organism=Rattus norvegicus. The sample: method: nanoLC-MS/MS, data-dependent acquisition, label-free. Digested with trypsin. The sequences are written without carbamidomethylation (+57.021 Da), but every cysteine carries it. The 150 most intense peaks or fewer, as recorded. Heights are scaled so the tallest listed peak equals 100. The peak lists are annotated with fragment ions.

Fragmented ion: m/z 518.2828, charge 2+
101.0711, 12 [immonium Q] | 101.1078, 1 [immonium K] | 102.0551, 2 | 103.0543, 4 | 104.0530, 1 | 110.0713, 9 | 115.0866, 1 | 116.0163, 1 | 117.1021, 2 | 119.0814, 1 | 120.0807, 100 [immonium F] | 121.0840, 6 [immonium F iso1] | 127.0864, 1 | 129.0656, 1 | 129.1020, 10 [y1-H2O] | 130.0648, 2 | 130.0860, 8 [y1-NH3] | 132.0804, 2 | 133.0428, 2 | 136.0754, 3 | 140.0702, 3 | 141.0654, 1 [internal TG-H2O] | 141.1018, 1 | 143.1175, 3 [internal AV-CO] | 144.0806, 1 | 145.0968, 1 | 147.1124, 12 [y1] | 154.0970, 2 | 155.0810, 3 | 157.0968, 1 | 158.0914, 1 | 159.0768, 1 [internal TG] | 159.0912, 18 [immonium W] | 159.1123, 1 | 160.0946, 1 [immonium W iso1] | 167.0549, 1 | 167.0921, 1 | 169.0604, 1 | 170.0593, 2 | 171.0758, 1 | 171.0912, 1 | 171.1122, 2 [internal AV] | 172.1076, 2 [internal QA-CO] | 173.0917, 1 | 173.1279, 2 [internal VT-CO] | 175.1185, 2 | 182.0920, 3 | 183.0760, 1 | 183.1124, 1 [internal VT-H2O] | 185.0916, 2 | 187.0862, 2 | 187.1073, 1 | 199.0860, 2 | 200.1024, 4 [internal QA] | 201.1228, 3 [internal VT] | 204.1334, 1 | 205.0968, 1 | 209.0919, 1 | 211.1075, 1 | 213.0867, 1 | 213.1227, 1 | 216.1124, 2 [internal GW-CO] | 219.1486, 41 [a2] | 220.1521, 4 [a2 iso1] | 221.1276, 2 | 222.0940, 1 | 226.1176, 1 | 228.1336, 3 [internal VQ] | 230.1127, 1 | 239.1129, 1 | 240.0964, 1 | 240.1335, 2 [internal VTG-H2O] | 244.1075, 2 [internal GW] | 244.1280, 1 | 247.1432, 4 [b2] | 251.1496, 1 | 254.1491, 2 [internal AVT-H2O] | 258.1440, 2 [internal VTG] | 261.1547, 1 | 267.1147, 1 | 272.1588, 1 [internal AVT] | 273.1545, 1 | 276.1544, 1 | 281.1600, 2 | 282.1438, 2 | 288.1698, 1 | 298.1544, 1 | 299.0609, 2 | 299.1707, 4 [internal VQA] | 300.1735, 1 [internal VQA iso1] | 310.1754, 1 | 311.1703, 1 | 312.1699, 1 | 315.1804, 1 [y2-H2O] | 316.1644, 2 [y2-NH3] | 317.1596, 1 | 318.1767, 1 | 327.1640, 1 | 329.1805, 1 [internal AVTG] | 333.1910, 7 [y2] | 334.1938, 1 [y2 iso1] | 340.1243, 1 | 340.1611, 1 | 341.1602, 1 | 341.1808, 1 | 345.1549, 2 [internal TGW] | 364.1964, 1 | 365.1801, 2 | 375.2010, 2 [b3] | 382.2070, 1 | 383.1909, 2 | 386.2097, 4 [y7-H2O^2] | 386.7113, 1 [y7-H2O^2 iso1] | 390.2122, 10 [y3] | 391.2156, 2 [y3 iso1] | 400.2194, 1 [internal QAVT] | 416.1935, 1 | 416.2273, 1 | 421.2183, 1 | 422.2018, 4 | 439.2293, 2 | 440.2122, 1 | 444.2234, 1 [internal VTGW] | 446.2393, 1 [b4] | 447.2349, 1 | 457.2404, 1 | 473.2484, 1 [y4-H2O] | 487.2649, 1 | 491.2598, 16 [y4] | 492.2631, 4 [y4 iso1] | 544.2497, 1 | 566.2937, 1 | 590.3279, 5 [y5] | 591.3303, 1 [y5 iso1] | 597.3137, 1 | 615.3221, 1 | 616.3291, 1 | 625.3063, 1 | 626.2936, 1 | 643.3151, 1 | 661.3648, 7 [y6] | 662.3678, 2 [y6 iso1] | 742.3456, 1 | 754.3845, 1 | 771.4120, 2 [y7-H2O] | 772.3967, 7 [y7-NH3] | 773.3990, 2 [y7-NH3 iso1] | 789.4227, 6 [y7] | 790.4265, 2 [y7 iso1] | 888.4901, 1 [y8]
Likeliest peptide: FVQAVTGWK (99%)
Mods: none | Calculated monoisotopic mass: 1034.5549 Da | Mass error: -3.7 ppm | Intensity explained: 75% | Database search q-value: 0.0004 | Protein's organism: Rattus norvegicus | Observed mass: 1034.551 Da